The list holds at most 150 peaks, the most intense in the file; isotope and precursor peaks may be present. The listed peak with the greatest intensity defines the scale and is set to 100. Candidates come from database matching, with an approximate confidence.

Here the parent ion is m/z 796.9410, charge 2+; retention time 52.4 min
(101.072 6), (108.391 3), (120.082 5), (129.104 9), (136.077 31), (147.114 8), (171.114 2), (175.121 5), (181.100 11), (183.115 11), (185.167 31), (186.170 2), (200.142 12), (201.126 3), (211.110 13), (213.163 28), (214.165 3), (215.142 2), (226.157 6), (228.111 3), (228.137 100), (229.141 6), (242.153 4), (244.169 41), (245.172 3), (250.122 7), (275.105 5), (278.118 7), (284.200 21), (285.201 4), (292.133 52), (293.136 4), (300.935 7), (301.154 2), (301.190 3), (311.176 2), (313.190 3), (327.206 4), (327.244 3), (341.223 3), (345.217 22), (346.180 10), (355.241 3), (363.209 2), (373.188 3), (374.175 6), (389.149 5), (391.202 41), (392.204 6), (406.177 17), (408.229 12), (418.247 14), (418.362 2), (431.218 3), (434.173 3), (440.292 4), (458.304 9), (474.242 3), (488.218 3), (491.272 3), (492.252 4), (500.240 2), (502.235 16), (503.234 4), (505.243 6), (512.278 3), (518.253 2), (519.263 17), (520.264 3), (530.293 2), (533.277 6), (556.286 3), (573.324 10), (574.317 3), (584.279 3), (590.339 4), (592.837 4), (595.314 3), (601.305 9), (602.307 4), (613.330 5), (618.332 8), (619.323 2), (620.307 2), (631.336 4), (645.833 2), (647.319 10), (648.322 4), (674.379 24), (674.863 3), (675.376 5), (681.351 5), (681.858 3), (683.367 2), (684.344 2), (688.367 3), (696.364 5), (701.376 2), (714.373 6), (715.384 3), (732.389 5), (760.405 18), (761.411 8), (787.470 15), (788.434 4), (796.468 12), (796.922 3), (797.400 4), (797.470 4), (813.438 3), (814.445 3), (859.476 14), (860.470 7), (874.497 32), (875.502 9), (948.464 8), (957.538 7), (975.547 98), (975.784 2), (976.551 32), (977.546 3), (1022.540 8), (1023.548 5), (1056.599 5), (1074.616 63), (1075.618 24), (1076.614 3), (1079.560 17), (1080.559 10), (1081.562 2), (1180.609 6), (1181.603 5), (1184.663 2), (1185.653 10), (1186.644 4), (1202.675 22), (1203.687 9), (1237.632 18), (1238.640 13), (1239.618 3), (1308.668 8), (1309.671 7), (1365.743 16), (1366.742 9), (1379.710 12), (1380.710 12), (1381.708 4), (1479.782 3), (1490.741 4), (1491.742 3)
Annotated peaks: {"147.114": "y1", "244.169": "y2", "345.217": "y3", "458.304": "y4", "674.379": "y6", "787.470": "y7", "874.497": "y8", "975.547": "y9", "1074.616": "y10", "1202.675": "y11", "1365.743": "y12", "1479.782": "y13", "228.137": "b2", "391.202": "b3", "519.263": "b4", "618.332": "b5", "129.104": "y1-18", "226.157": "y2-18", "327.206": "y3-18", "440.292": "y4-18", "957.538": "y9-18", "1056.599": "y10-18", "1184.663": "y11-18", "1185.653": "y11-17", "592.837": "y11-18^2", "674.863": "y12-17^2", "211.110": "b2-17", "373.188": "b3-18", "374.175": "b3-17", "502.235": "b4-17", "601.305": "b5-17", "701.376": "b6-18", "200.142": "a2", "363.209": "a3", "590.339": "a5", "183.115": "internal VT-18", "201.126": "internal VT", "215.142": "internal IT", "250.122": "internal NY-28", "278.118": "internal NY", "292.133": "internal YQ", "406.177": "internal NYQ", "431.218": "internal TDLT", "492.252": "internal YQVT", "505.243": "internal NYQV", "101.072": "imm(Q)", "136.077": "imm(Y)", "229.141": "b2+i", "245.172": "y2+i", "293.136": "internal YQ+i", "392.204": "b3+i", "503.234": "b4-17+i", "520.264": "b4+i", "602.307": "b5-17+i", "875.502": "y8+i", "976.551": "y9+i", "977.546": "y9+2i", "1075.618": "y10+i", "1076.614": "y10+2i", "1203.687": "y11+i", "1366.742": "y12+i"}
Peptide: LNYQVTSITDLTPK
ID confidence: 99%
Mods: none; Chemical formula: C71H117N17O24; Calculated monoisotopic mass: 1591.8457 Da; Precursor mass error: +13.6 ppm; Explained intensity: 62%; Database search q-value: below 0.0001; Measured neutral mass: 1591.867 Da; Order not shown by the fragments: T9-D10
Likely also present: IVAAGTGYVLNDGSVR (2+, m/z 796.44): y1 175.121, b2 213.163, b3 284.200, y4 418.247, y5 533.277, y6 647.319, y7 760.405, y8 859.476, y9 1022.540, y10 1079.560, y11 1180.609, y12 1237.632, y13 1308.668, y14 1379.710

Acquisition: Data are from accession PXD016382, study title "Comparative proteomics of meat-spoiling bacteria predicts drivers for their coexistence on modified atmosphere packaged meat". Digestion was done with trypsin. Precursors were fragmented using HCD; instrument: Q Exactive HF-X.